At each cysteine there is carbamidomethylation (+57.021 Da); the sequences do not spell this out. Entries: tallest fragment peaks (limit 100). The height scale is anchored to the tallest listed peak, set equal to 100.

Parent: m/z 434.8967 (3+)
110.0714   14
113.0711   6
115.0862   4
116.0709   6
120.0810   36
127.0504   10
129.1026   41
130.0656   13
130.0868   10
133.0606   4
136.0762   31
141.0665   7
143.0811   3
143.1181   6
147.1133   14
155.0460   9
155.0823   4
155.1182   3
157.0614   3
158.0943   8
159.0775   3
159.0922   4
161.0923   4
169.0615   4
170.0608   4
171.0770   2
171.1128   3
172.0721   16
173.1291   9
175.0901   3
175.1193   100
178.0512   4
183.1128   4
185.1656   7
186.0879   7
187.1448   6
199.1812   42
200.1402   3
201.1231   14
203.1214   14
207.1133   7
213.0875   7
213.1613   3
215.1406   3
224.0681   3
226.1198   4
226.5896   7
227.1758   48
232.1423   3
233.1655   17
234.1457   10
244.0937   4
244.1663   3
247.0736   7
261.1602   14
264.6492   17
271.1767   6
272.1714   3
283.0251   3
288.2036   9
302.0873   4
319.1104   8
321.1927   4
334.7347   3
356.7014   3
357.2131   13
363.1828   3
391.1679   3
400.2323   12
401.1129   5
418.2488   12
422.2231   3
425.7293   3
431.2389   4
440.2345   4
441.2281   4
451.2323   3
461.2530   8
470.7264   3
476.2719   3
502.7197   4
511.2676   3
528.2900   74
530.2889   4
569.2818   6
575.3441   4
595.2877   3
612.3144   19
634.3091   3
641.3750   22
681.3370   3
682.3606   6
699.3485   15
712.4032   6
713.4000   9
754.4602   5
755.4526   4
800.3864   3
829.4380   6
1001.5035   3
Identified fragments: 147.1133 y(1) +K, 234.1457 y(2) +S, 363.1828 y(3) +E, 476.2719 y(4) +L, 575.3441 y(5) +V, 712.4032 y(6) +H, 356.7014 y(6)^2, 422.2231 y(7)^2 +M, 1001.5035 y(9) +SA, 595.2877 y(11)^2 +ST, 201.1231 b(2) +LS, 129.1026 y(1)-H2O, 130.0868 y(1)-NH3, 183.1128 b(2)-H2O, 173.1291 a(2), 110.0714 immonium H
Top candidate: LSTSAMHVLESK (fairly confident)
PTMs: none
Molecular formula: C55H95N15O19S
Calculated mass: 1301.6649 Da
Precursor error: +2.6 ppm
Share of listed intensity explained: 15%
Observed mass: 1301.668 Da
Residues whose order the peaks leave open: S4-A5

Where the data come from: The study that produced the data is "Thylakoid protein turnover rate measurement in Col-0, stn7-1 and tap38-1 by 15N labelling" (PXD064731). Biological source: Arabidopsis thaliana. Recorded for this sample: strain: Col-0; genotype: wild type; treatment: 15N metabolic labelling. Enzyme: trypsin. MS instrument: Orbitrap Exploris 240 | fragmentation: HCD.